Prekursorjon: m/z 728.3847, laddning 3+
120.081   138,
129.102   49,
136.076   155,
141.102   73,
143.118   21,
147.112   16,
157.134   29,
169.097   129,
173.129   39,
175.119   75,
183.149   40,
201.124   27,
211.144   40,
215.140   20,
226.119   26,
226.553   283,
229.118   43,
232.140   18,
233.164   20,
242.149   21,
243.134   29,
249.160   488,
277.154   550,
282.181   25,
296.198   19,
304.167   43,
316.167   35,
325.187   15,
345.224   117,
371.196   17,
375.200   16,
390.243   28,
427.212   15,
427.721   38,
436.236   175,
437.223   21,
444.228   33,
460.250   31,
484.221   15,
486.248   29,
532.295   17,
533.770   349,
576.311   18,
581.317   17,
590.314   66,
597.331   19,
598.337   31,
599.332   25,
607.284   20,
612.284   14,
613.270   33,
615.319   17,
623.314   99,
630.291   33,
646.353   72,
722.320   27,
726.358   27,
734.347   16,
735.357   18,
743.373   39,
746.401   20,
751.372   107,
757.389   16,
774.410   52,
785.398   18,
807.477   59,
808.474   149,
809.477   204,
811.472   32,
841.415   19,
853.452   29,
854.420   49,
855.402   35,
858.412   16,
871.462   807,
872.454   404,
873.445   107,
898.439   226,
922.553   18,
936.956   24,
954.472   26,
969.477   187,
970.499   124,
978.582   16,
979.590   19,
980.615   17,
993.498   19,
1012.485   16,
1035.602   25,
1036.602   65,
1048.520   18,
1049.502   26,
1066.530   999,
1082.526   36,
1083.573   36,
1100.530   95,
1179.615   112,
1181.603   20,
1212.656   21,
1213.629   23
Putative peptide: QMIAGELEVELVPQGTLAER [confident, 99%]
Modified residues: none; Chemical formula: C94H159N25O32S; Intensity explained: 20%; Cleavages seen: 10 of 19; Source protein: 3-oxoacid CoA-transferase, A subunit (Ferpe_0536, H9UAY1); Residues: 85-104; Observed mass: 2182.132 Da
Ion assignments:
871.462 → y8
436.236 → y8 2+
1100.530 → b10
175.119 → y1
646.353 → y6
774.410 → y7
743.373 → b7
427.721 → y8-NH3 2+
1082.526 → b10-H2O
316.167 → internal-MIA
444.228 → b4
613.270 → b6-NH3
630.291 → b6
853.452 → y8-H2O
242.149 → internal-IAG
1212.656 → y11
757.389 → y7-NH3
375.200 → y3
325.187 → internal-VPQ
484.221 → b5-NH3
612.284 → b6-H2O

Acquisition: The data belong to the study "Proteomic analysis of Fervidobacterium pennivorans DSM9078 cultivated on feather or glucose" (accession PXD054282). Source species: Fervidobacterium pennivorans DSM 9078. The sample: strain: DSM 9078; genome: CP003260. Cleavage enzyme: trypsin. Which instrument? Orbitrap Exploris 480.